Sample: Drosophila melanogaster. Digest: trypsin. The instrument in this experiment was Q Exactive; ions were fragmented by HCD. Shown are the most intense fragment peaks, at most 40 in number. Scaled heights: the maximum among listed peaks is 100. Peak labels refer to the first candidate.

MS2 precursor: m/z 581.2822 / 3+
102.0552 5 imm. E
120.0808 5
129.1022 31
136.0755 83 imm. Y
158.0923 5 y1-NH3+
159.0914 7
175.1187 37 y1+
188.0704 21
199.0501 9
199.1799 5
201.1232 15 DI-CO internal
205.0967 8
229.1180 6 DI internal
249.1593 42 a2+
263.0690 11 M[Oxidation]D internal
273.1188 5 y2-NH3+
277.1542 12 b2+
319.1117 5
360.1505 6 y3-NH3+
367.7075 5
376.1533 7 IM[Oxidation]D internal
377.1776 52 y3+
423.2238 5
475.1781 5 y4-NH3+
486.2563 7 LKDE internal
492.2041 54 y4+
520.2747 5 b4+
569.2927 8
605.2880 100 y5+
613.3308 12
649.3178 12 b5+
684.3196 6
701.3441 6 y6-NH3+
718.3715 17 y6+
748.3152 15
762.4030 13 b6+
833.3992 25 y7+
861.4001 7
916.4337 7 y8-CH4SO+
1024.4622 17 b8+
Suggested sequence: YLKDEIM[Oxidation]DIIDSDR, 0.99
PTMs: oxidation on M7
Chemical formula: C74H120N18O28S
Calculated mass: 1740.8240 Da
Precursor mass error: +0.4 ppm
Intensity explained: 79%
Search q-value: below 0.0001
Organism: Drosophila melanogaster
Observed mass: 1740.825 Da